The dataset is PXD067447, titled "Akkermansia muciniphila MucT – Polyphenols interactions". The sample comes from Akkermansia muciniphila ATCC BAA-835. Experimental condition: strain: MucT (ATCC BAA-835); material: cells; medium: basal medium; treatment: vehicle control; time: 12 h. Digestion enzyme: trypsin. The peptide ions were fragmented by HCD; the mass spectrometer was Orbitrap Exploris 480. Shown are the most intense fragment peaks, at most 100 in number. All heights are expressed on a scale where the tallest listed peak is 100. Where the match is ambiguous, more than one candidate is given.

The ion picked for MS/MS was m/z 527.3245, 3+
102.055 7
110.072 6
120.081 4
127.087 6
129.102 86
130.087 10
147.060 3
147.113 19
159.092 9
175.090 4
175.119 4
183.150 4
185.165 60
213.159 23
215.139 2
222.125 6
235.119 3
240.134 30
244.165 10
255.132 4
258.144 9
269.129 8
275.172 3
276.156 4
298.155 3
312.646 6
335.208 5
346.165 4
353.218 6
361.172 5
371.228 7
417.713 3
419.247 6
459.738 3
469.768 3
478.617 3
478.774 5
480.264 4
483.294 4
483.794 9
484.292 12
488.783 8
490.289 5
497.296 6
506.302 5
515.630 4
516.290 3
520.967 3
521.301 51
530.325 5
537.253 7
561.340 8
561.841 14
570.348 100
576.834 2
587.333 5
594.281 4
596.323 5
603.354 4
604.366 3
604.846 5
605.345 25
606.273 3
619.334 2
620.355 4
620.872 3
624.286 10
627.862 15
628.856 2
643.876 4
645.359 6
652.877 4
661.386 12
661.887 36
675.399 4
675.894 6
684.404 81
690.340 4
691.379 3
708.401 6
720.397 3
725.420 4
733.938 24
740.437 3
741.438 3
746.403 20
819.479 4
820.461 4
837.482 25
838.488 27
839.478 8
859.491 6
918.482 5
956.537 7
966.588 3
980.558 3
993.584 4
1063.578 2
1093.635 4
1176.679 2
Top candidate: IVLDPALRGKELQK, probable
Mods: none; Chemical formula: C71H126N20O20; Explained intensity: 46%; From protein: Lipid A biosynthesis acyltransferase (Amuc_1541, B2ULH5); Organism: Akkermansia muciniphila; Order taken from the database: P5-L12
Peak assignments:
m/z 147.113: y(1)
m/z 275.172: y(2)
m/z 570.348: y(10)++
m/z 627.862: y(11)++
m/z 684.404: y(12)++
m/z 733.938: y(13)++
m/z 213.159: b(2)
m/z 129.102: y(1)-H2O
m/z 130.087: y(1)-NH3
m/z 258.144: y(2)-NH3
m/z 371.228: y(3)-NH3
m/z 561.340: y(10)-H2O++
m/z 561.841: y(10)-NH3++
m/z 675.399: y(12)-H2O++
m/z 675.894: y(12)-NH3++
m/z 725.420: y(13)-NH3++
m/z 185.165: a(2)
m/z 102.055: imm E
Looks chimeric with: NREHSPLTDELIR, charge 3, m/z 527.28; its peaks: y(1) 175.119, b(4) 537.253, b(5) 624.286, y(5) 645.359, y(6) 746.403, y(7) 859.491, y(8) 956.537